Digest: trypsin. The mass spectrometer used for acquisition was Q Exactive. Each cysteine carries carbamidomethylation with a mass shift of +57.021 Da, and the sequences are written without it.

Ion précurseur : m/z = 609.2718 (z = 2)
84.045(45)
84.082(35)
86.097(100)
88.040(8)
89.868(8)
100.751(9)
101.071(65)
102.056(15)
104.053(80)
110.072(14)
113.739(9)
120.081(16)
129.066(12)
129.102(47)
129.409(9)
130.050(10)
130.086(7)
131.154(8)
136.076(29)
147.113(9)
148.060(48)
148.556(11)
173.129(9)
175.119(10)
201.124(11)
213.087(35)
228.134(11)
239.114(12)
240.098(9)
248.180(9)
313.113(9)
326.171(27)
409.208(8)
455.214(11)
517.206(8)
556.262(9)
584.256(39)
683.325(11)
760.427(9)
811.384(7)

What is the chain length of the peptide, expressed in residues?
The peptide has 10 residues.

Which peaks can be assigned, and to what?
| m/z | ion |
|---|---|
| 148.060 | y(1) |
| 213.087 | b(2) |
| 326.171 | b(3) |
| 455.214 | b(4) |
| 584.256 | b(5) |
| 683.325 | b(6) |
| 811.384 | b(7) |
| 130.050 | y(1)-H2O |
| 517.206 | y(4)-H2O |
| 556.262 | a(5) |
| 228.134 | int VQ |
| 84.045 | immonium E-H2O |
| 86.097 | immonium L/I |
| 88.040 | immonium D |
| 101.071 | immonium Q |
| 102.056 | immonium E |
| 104.053 | immonium M |

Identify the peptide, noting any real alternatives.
{"PDIEEVQQME": "confident"}

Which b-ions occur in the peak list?
b2, b3, b4, b5, b6 and b7.

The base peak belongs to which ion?
m/z 86.097 = immonium L/I; the immonium ion of leucine or isoleucine.

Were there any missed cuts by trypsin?
Zero.

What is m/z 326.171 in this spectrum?
At m/z 326.171 the ion is b(3), which denotes the first 3 residues (PDI), charge 1+.